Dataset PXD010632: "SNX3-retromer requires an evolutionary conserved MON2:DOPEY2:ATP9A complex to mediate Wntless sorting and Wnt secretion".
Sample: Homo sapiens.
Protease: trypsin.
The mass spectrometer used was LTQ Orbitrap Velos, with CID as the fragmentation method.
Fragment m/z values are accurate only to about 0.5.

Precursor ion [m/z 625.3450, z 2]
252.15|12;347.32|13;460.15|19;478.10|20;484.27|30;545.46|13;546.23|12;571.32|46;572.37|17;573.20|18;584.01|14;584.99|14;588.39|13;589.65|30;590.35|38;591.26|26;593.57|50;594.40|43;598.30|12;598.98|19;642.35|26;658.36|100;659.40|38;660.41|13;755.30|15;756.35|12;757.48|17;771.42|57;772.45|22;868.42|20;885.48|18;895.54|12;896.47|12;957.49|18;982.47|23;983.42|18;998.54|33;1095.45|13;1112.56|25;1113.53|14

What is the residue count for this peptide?
Length: 10 residues.

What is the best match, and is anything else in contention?
HNLQDFINIK[Label:13C(6)15N(2)] (secure, 99%)

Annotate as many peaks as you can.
{"642.35": "y5+", "757.48": "y6+", "885.48": "y7+", "998.54": "y8+", "1112.56": "y9+", "252.15": "b2+", "755.30": "b6+", "868.42": "b7+", "982.47": "b8+", "1095.45": "b9+", "347.32": "b3-H2O+", "590.35": "b5-H2O+", "983.42": "b8+ iso1", "1113.53": "y9+ iso1"}